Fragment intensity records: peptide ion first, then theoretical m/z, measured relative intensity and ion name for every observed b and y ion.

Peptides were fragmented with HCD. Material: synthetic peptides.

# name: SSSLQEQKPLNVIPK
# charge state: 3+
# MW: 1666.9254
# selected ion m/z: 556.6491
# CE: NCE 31
#1 147.113/24 y(1)
#2 175.071/25 b(2)
#3 244.166/100 y(2)
#4 262.103/6 b(3)
#5 357.250/5 y(3)
#6 375.187/3 b(4)
#7 390.753/8 y(7)^2
#8 454.800/4 y(8)^2
#9 493.251/7 b(9)^2
#10 583.351/11 y(10)^2
#11 647.380/24 y(11)^2
#12 656.349/4 b(12)^2
#13 703.922/9 y(12)^2
#14 747.438/58 y(13)^2
#15 780.498/21 y(7)
#16 790.954/11 y(14)^2
#17 1165.694/5 y(10)

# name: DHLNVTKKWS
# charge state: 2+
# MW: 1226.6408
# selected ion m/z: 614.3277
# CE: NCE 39
#1 106.050/7 y(1)
#2 253.093/100 b(2)
#3 292.129/8 y(2)
#4 366.177/27 b(3)
#5 420.224/7 y(3)
#6 480.220/15 b(4)
#7 548.319/4 y(4)
#8 561.806/3 b(9)^2
#9 579.289/7 b(5)
#10 649.367/2 y(5)
#11 680.336/2 b(6)
#12 808.431/2 b(7)
#13 862.478/2 y(7)
#14 975.562/1 y(8)

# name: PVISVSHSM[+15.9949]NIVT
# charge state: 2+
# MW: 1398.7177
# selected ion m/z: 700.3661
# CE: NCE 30
#1 110.071/2 immonium H
#2 120.066/5 y(1)
#3 197.128/46 b(2)
#4 219.134/12 y(2)
#5 310.213/13 b(3)
#6 397.245/5 b(4)
#7 404.222/1 b(8)^2
#8 477.739/10 b(9)^2
#9 496.313/1 b(5)
#10 534.761/100 b(10)^2
#11 591.303/35 b(11)^2
#12 640.837/2 b(12)^2
#13 720.404/2 b(7)
#14 807.436/2 b(8)
#15 817.387/1 y(7)
#16 904.419/2 y(8)
#17 954.471/5 b(9)
#18 1003.488/1 y(9)
#19 1068.514/21 b(10)
#20 1090.520/4 y(10)
#21 1181.598/15 b(11)
#22 1203.604/5 y(11)
#23 1302.672/1 y(12)

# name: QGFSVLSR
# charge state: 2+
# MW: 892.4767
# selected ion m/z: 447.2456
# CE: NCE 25
#1 175.119/7 y(1)
#2 186.087/8 b(2)
#3 237.655/1 y(4)^2
#4 262.151/30 y(2)
#5 281.171/3 y(5)^2
#6 333.156/8 b(3)
#7 354.706/6 y(6)^2
#8 375.235/100 y(3)
#9 420.188/1 b(4)
#10 474.303/35 y(4)
#11 519.256/1 b(5)
#12 561.336/54 y(5)
#13 708.404/28 y(6)
#14 765.425/17 y(7)

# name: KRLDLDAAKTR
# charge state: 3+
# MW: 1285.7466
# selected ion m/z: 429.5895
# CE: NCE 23
#1 175.119/26 y(1)
#2 202.634/5 y(3)^2
#3 238.153/7 y(4)^2
#4 257.161/7 b(4)^2
#5 273.672/100 y(5)^2
#6 276.167/13 y(2)
#7 313.703/6 b(5)^2
#8 331.185/12 y(6)^2
#9 371.216/37 b(6)^2
#10 387.727/44 y(7)^2
#11 404.262/32 y(3)
#12 406.735/20 b(7)^2
#13 442.253/15 b(8)^2
#14 501.783/7 y(9)^2
#15 506.301/7 b(9)^2
#16 513.314/31 b(4)
#17 546.336/21 y(5)
#18 556.825/2 b(10)^2
#19 626.398/6 b(5)
#20 661.363/8 y(6)
#21 741.425/38 b(6)
#22 774.447/2 y(7)
#23 883.500/5 b(8)